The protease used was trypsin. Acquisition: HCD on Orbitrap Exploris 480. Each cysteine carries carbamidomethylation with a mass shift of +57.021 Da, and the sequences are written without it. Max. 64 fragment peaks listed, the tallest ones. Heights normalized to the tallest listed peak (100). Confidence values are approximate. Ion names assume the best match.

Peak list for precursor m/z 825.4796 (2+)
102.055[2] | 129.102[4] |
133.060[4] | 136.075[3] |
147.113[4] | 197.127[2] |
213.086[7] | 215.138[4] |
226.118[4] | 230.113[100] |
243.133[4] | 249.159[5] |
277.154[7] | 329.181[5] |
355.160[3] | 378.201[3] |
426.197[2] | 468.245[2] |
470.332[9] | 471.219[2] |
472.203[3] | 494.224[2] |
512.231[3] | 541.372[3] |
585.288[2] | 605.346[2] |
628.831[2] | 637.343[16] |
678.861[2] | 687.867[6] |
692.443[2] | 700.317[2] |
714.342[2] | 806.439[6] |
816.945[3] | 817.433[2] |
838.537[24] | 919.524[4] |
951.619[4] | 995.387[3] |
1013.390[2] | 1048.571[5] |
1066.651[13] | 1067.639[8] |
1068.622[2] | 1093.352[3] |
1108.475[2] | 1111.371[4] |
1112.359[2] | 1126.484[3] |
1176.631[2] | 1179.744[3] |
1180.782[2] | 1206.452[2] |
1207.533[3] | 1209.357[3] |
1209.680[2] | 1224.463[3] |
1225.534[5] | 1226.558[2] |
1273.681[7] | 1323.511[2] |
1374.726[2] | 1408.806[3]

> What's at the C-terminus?
Lysine, i.e. K.

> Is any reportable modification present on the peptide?
Modifications to report: none.

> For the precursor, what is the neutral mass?
1648.945 Da = 2 × (m/z − 1.00728).

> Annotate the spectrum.
147.113 y1 +K; 470.332 y4 +PLI; 541.372 y5 +A; 838.537 y8 +PSL; 951.619 y9 +L; 1066.651 y10 +D; 1179.744 y11 +I; 243.133 b2 +IE; 471.219 b4 +NN; 129.102 y1-H2O; 215.138 a2; 329.181 a3; 102.055 immonium E

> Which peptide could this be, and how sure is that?
1) IENNIDLPSLAPLIK	98%
Another precursor seems to contribute: LYTPQEISAM[+15.9949]ILQK, 2+, precursor 825.93. Ions: 277.154 b2; 378.201 b3; 806.439 y7; 919.524 y8; 1048.571 y9; 1176.631 y10; 1273.681 y11; 1374.726 y12